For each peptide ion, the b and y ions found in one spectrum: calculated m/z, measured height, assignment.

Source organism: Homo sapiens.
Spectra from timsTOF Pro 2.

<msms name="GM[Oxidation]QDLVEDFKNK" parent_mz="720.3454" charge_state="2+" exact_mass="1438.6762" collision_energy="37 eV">
<m_z>333.123 389.251 448.150 536.319 561.234 651.346 660.302 780.389 879.457 992.541 1107.568 1235.627</m_z>
<intensity>116 604 597 667 264 372 217 651 1000 488 636 706</intensity>
<annotation>"b3" "y3" "b4" "y4" "b5" "y5" "b6" "y6" "y7" "y8" "y9" "y10"</annotation>
</msms>

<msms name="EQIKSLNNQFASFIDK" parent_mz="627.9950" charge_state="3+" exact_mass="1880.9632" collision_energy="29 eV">
<m_z>262.140 371.193 375.224 522.292 609.324 680.361 699.404 756.396 810.923 812.938 813.446 827.430 868.436 876.968 927.489 955.488 1055.548 1069.531</m_z>
<intensity>865 832 573 562 798 607 214 315 708 1000 697 708 652 1000 214 753 584 618</intensity>
<annotation>"y2" "b3" "y3" "y4" "y5" "y6" "b6" "y13 2+" "b14 2+" "y14 2+" "b7" "y7" "b15 2+" "y15 2+" "b8" "y8" "b9" "y9"</annotation>
</msms>

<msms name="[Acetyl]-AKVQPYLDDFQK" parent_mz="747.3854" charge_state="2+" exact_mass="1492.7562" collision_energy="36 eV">
<m_z>537.267 652.294 765.378 842.477 928.441 1025.494 1153.552 1252.621</m_z>
<intensity>630 383 493 195 403 1000 312 299</intensity>
<annotation>"y4" "y5" "y6" "b7" "y7" "y8" "y9" "y10"</annotation>
</msms>